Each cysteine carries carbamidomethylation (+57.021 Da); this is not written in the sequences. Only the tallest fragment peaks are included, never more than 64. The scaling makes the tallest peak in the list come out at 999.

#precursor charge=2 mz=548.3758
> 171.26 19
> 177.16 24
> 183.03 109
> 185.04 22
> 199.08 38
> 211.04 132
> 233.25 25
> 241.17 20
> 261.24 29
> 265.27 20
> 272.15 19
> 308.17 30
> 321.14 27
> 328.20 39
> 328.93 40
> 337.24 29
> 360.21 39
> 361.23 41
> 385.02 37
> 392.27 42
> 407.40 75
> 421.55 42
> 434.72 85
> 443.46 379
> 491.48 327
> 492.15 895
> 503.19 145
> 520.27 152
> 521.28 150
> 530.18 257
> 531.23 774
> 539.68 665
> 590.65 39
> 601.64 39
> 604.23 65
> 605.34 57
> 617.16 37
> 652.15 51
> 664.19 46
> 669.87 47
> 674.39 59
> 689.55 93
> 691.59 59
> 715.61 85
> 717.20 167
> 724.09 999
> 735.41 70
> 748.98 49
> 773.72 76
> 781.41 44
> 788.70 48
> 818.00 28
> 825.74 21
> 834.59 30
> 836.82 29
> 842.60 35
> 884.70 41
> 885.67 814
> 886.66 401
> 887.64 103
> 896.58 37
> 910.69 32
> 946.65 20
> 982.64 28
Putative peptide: LPPVLAIQLK[Label:2H(4)] (firm, 98%)
Mods: a SILAC label on K10 | Monoisotopic mass: 1094.7365 Da | Matched intensity: 46% | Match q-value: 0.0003 | Protein match: Ubiquitin carboxyl-terminal hydrolase 9X (USP9X, Q93008) | Precursor neutral mass: 1094.737 Da
What each peak is: 183.03 [a2+] | 211.04 [b2+] | 308.17 [b3+] | 392.27 [y3+] | 407.40 [b4+] | 443.46 [y8++] | 492.15 [y9++] | 520.27 [b5+] | 539.68 [precursor-H2O++] | 689.55 [y6+] | 788.70 [y7+] | 885.67 [y8+] | 886.66 [y8+ isotope] | 982.64 [y9+]

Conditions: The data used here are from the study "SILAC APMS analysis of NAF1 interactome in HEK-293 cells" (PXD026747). Organism of origin: Homo sapiens. SILAC (light/medium/heavy) GFP-Trap IP, SDS-PAGE, ten gel slices, in-gel trypsin digestion, nanoLC on LTQ Orbitrap Elite, CID in ion trap. Recorded for this sample: strain: Flp-In T-REx 293; material: cells; time: 3 h induction. Proteolysis: trypsin. Spectra were acquired on LTQ Orbitrap Elite. Fragment m/z values are accurate only to about 0.5.